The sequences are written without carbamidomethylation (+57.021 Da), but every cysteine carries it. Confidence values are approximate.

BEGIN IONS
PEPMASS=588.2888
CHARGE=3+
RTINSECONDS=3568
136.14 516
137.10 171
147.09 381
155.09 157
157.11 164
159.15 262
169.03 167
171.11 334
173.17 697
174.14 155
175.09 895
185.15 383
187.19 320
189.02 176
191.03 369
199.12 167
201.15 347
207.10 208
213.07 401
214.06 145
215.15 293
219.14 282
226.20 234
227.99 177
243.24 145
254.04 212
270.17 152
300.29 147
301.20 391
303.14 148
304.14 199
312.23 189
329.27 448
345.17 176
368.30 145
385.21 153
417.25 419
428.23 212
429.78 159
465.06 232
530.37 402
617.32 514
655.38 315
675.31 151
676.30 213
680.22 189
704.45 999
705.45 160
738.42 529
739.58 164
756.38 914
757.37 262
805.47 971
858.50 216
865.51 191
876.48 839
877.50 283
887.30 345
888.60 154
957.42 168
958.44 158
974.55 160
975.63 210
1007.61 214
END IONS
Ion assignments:
y1: 175.09
y2: 304.14
y3: 417.25
y4: 530.37
y6: 704.45
y7: 805.47
y8: 876.48
y9: 1007.61
b3: 329.27
b6: 655.38
b7: 756.38
b8: 887.30
y1-H2O: 157.11
y8-H2O: 858.50
y8-H2O++: 429.78
b7-H2O: 738.42
a3: 301.20
y5 or b12++: 617.32
y6 isotope: 705.45
b7-H2O isotope: 739.58
b7 isotope: 757.37
y8 isotope: 877.50
Rank 1: KAEPDNTMATSSLLER
Estimated probability: 99%
Modifications: none | Monoisotopic mass: 1761.8567 Da | Precursor error: -6.9 ppm | Explained intensity: 50% | Cleavages seen: 10 of 15 | Observed mass: 1761.845 Da

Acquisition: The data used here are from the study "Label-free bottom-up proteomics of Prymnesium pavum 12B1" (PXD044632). Organism(s): Prymnesium parvum. Sample details: strain: 12B1; material: lyophilized cell pellet; extract: tryptic peptides (urea/SDS lysate). The peptides result from digestion with trypsin. Instrument used: Orbitrap Fusion. Fragmentation used: HCD. Fragments were measured at unit resolution, so match them within 0.5 m/z.